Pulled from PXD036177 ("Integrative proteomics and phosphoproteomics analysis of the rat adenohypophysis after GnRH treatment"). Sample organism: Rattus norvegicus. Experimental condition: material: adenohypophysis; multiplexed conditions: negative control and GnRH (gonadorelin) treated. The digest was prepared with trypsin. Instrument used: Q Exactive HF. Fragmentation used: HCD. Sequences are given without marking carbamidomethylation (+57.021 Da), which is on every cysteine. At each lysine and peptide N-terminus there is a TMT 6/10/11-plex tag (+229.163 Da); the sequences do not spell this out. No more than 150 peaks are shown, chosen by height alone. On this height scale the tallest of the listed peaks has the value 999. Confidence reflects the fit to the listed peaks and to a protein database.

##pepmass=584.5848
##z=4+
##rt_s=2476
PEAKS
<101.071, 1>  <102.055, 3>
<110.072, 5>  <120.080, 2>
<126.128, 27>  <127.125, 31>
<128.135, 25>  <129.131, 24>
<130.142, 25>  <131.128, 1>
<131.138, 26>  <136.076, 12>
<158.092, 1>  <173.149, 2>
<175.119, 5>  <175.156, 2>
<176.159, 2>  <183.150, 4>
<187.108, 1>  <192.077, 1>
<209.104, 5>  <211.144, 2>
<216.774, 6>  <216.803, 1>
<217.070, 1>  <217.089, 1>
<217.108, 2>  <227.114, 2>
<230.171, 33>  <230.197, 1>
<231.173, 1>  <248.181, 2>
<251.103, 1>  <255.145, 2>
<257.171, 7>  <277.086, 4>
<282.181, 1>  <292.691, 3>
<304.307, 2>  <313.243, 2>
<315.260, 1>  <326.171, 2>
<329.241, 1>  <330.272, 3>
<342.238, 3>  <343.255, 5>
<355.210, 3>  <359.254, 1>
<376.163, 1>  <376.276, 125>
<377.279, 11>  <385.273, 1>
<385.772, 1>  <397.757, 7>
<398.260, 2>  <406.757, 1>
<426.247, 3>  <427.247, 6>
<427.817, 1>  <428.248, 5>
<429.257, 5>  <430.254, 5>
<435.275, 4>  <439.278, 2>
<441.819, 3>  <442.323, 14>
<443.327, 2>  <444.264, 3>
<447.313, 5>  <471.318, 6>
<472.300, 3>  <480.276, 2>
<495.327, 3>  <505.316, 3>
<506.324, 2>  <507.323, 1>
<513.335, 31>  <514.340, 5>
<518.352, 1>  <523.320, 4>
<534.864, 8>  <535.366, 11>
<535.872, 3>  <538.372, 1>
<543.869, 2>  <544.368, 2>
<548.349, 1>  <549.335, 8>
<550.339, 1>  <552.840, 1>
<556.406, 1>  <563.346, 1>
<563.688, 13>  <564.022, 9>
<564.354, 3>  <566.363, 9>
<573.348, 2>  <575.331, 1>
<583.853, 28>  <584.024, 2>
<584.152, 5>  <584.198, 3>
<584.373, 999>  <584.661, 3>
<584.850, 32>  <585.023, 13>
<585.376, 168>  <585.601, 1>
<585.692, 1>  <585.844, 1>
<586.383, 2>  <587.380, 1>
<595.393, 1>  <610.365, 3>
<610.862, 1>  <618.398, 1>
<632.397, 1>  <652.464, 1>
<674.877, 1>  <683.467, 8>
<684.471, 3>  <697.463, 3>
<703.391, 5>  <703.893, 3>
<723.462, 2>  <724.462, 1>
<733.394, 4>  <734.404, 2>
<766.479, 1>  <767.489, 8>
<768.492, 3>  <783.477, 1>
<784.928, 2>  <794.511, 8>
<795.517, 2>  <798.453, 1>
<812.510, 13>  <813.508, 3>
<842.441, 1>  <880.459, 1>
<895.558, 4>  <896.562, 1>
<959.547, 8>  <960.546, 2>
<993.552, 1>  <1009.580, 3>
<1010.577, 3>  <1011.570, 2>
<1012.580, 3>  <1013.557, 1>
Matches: {"LVPLDYGEDDKNAAK": "confident"}
PTMs: only the fixed ones | Chemical formula: C96[13C]12H174N21[15N]3O32 | Calculated monoisotopic mass: 2334.3040 Da | Explained intensity: 20% | Bonds covered: 13 of 14 | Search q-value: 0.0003 | Order taken from the database: P3-L4
Assignments: 102.055 [imm. E] | 126.128 [tag reporter] | 127.125 [tag reporter] | 128.135 [tag reporter] | 129.131 [tag reporter] | 130.142 [tag reporter] | 131.138 [tag reporter] | 136.076 [imm. Y] | 230.171 [tag ion] | 231.173 [tag ion iso1] | 315.260 [a1] | 326.171 [int(PLD)] | 343.255 [b1] | 359.254 [y1-NH3] | 376.276 [y1] | 377.279 [y1 iso1] | 442.323 [b2] | 443.327 [b2 iso1] | 447.313 [y2] | 495.327 [y5 2+] | 518.352 [y3] | 552.840 [y6 2+] | 610.365 [y7 2+] | 610.862 [y7 2+ iso1] | 632.397 [y4] | 652.464 [b4] | 674.877 [y8 2+] | 703.391 [y9 2+] | 703.893 [y9 2+ iso1] | 767.489 [b5] | 768.492 [b5 iso1] | 784.928 [y10 2+] | 842.441 [y11 2+]
Looks chimeric with: LQLVEM[+15.9949]PLAHK/3 at m/z 585.02, with 513.335 [y2] | 584.373 [y3] | 683.467 [b4] | 794.511 [y5] | 812.510 [b5] | 959.547 [b6]